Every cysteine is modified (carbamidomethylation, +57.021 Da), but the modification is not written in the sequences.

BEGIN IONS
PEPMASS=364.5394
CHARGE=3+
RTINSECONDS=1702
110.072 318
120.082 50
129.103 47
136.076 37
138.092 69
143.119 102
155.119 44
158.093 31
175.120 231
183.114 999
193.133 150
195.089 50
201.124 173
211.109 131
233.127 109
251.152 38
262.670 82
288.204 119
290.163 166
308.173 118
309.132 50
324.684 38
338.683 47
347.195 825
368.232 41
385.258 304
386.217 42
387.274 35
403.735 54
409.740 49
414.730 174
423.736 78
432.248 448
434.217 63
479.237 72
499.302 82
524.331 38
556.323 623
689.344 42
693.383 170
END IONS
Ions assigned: 175.12: y1, 288.20: y2, 385.26: y3, 193.13: y3(2+), 499.30: y4, 556.32: y5, 693.38: y6, 347.20: y6(2+), 403.74: y7(2+), 432.25: y8(2+), 158.09: y1-17, 368.23: y3-17, 338.68: y6-17(2+), 423.74: y8-17(2+), 211.11: b2-18, 689.34: b7-18, 201.12: a2, 195.09: HG internal, 251.15: LH internal, 308.17: GLH internal, 309.13: HGN internal, 110.07: imm H
Proposed peptide: EVGLHGNPIR (very high)
Elemental formula: C47H78N16O14
Error: +7.3 ppm
Intensity explained: 65%
Bond coverage: 8 of 9
Order taken from the database: E1-V2

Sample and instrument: The sample material stems from Homo sapiens. Tandem mass spectra were obtained by HCD.